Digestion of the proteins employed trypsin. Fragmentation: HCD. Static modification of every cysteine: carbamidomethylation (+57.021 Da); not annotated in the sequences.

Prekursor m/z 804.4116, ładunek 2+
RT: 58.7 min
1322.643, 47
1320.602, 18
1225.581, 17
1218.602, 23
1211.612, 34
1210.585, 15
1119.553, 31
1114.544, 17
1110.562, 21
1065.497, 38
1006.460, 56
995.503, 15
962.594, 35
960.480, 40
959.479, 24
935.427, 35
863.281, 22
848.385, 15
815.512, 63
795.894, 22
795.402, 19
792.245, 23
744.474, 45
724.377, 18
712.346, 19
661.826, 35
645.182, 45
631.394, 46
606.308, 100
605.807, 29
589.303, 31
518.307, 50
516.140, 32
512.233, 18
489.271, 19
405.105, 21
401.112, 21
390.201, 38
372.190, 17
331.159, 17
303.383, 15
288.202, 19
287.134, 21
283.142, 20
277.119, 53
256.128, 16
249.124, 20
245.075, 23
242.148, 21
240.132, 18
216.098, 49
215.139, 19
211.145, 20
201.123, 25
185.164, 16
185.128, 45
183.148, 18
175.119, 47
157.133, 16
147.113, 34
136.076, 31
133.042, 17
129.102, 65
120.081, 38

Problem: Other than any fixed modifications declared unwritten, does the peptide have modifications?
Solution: None to report.

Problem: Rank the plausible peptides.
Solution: EFIVLASTCQKPSQ 0.99

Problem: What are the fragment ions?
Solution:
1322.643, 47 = ?
1320.602, 18 = ?
1225.581, 17 = ?
1218.602, 23 = y11
1211.612, 34 = ?
1210.585, 15 = ?
1119.553, 31 = y10
1114.544, 17 = ?
1110.562, 21 = ?
1065.497, 38 = ?
1006.460, 56 = y9
995.503, 15 = ?
962.594, 35 = ?
960.480, 40 = ?
959.479, 24 = ?
935.427, 35 = y8
863.281, 22 = ?
848.385, 15 = y7
815.512, 63 = ?
795.894, 22 = p-NH3^2+
795.402, 19 = p-H2O^2+
792.245, 23 = ?
744.474, 45 = ?
724.377, 18 = ?
712.346, 19 = ?
661.826, 35 = ?
645.182, 45 = ?
631.394, 46 = ?
606.308, 100 = ?
605.807, 29 = ?
589.303, 31 = ?
518.307, 50 = ?
516.140, 32 = ?
512.233, 18 = ?
489.271, 19 = b4
405.105, 21 = ?
401.112, 21 = ?
390.201, 38 = b3
372.190, 17 = b3-H2O
331.159, 17 = y3
303.383, 15 = ?
288.202, 19 = ?
287.134, 21 = ?
283.142, 20 = ?
277.119, 53 = b2
256.128, 16 = ?
249.124, 20 = a2
245.075, 23 = ?
242.148, 21 = ?
240.132, 18 = ?
216.098, 49 = y2-H2O
215.139, 19 = ?
211.145, 20 = ?
201.123, 25 = ?
185.164, 16 = ?
185.128, 45 = ?
183.148, 18 = ?
175.119, 47 = ?
157.133, 16 = ?
147.113, 34 = ?
136.076, 31 = ?
133.042, 17 = C(cam) immonium
129.102, 65 = ?
120.081, 38 = F immonium

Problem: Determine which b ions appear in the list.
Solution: b2, b3 and b4.

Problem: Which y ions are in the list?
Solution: y3, y7, y8, y9, y10 and y11.

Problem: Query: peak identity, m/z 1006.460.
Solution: Ion y9 is the peak at m/z 1006.460: the last 9 residues (ASTCQKPSQ), charge 1+.